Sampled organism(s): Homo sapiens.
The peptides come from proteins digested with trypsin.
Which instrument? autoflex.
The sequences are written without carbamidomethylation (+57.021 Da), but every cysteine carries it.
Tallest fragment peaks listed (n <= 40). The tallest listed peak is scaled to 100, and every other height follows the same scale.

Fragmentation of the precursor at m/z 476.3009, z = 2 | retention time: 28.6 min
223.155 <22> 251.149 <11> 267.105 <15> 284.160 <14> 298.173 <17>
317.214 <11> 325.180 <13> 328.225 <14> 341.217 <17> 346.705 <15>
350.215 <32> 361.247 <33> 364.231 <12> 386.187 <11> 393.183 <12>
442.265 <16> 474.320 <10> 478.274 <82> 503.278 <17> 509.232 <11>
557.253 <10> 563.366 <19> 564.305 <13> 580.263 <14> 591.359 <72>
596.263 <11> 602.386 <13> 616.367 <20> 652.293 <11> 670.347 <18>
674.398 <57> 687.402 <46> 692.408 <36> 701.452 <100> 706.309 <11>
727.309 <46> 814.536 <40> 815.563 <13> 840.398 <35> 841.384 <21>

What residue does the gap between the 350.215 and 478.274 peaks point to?
The match is glutamine (Q): gap 128.059, residue mass 128.059.

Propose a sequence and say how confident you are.
HLVQITIK - very high

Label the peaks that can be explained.
361.247 = y3+, 474.320 = y4+, 602.386 = y5+, 701.452 = y6+, 814.536 = y7+, 251.149 = b2+, 350.215 = b3+, 478.274 = b4+, 591.359 = b5+, 692.408 = b6+, 346.705 = b6++, 674.398 = b6-H2O+, 223.155 = a2+, 563.366 = a5+, 341.217 = int LVQ, 442.265 = int VQIT

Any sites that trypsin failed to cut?
None were missed.

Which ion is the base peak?
m/z 701.452 is due to y6+, that is, the last 6 residues (VQITIK), charge 1+.

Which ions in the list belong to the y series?
y3, y4, y5, y6 and y7.

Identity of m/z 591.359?
m/z 591.359 represents b5+, namely the first 5 residues (HLVQI), charge 1+.